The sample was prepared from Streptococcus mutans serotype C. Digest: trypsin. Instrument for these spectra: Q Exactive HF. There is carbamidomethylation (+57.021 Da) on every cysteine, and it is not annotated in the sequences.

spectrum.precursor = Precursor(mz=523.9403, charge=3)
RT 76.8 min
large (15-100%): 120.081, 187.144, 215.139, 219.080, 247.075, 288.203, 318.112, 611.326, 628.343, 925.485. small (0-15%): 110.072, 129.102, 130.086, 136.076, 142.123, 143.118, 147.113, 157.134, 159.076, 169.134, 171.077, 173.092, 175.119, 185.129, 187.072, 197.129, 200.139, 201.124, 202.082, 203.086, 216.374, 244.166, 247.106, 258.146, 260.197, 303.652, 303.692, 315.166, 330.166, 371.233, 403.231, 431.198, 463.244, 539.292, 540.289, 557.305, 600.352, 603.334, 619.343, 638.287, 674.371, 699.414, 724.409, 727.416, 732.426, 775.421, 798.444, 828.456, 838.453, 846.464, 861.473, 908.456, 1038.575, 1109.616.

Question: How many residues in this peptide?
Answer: Residues: 14.

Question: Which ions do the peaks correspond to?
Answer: 110.072 -> imm H; 157.134 -> internal AI-28; 175.119 -> y1; 185.129 -> internal AI; 187.144 -> a2; 197.129 -> b2-18; 201.124 -> internal IS; 202.082 -> internal SN; 203.086 -> internal MA; 215.139 -> b2; 219.080 -> internal DM-28; 247.075 -> internal DM; 288.203 -> y2; 315.166 -> internal ISN; 318.112 -> internal DMA; 330.166 -> b3; 403.231 -> y3; 431.198 -> internal LDMA; 463.244 -> y8^2+; 540.289 -> y4; 611.326 -> y5; 724.409 -> y6; 838.453 -> y7; 908.456 -> y8-17; 925.485 -> y8; 1038.575 -> y9; 1109.616 -> y10

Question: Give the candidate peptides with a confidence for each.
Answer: TLDMAISNIAHDIR
Posterior probability: 99%